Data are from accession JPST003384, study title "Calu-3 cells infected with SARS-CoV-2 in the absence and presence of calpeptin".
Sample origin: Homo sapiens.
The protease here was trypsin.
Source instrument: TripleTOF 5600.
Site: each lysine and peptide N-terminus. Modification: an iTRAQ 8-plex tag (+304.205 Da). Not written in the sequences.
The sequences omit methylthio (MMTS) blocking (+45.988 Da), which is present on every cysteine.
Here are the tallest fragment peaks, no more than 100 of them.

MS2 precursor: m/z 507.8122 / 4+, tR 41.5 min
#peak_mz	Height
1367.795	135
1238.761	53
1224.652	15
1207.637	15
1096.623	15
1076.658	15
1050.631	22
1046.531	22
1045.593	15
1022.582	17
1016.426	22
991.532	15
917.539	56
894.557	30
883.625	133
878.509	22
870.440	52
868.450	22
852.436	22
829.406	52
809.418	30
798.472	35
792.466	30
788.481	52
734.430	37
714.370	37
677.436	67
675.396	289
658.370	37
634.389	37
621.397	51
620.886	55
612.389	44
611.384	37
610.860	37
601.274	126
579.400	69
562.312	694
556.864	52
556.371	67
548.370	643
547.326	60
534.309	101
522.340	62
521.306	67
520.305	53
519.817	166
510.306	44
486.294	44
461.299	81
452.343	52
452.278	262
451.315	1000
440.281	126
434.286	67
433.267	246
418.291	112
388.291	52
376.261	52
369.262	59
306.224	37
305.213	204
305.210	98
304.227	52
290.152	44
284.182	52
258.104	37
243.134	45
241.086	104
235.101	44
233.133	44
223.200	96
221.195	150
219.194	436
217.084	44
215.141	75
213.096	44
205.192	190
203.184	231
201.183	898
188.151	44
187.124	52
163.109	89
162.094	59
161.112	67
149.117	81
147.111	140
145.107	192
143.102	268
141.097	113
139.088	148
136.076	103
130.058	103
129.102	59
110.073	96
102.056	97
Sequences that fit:
1) QELLEEVKK [90%]
Chemical formula: C70[13C]21H158N21[15N]3O26 | Monoisotopic mass: 2027.2395 Da | Error: -9.7 ppm | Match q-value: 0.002 | Order not shown by the fragments: E6-V7
Assigned peaks: 102.056 [immonium E], 305.213 [intact tag], 433.267 [b1], 434.286 [y1-17], 451.315 [y1], 534.309 [a2], 556.371 [y4(2+)], 562.312 [b2], 620.886 [y5(2+)], 658.370 [b3-17], 675.396 [b3], 677.436 [y6(2+)], 788.481 [b4], 883.625 [y2], 917.539 [b5]